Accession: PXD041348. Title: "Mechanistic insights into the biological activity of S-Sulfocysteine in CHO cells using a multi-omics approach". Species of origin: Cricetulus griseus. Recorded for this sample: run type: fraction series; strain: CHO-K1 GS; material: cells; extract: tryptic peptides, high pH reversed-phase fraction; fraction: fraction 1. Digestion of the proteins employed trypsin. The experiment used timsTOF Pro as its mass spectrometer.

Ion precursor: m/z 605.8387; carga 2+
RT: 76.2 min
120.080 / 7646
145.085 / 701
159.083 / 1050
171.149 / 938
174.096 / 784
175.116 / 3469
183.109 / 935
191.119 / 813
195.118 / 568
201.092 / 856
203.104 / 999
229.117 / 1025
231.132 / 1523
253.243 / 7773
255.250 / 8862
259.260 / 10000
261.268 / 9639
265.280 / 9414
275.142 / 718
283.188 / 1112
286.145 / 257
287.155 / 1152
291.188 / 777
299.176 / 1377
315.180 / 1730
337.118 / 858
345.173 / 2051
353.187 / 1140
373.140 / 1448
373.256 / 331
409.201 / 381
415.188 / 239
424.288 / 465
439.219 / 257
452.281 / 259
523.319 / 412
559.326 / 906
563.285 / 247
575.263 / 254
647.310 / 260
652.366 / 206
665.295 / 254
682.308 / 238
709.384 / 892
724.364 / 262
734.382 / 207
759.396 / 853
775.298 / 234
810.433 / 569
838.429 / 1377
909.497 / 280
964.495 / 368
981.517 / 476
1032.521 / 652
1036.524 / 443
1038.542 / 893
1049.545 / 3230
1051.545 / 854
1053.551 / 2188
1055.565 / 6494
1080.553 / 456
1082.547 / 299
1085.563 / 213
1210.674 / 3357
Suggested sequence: [+304.2071]-FAEGEVVR, 99%
Modifications: a TMTpro tag on the N-terminus
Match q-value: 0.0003
From protein: Delta(14)-sterol reductase LBR (Lbr, G3GRA0)
Location: 6-13
Precursor neutral mass: 1209.663 Da
Interpreted peaks: imm. F (120.080); y1 (175.116); precursor (1210.674); b5 (838.429); y5 (559.326); b4 (709.384); y7 (759.396); a5 (810.433); a1 (424.288); b2 (523.319); y3 (373.256); b1 (452.281); b3 (652.366)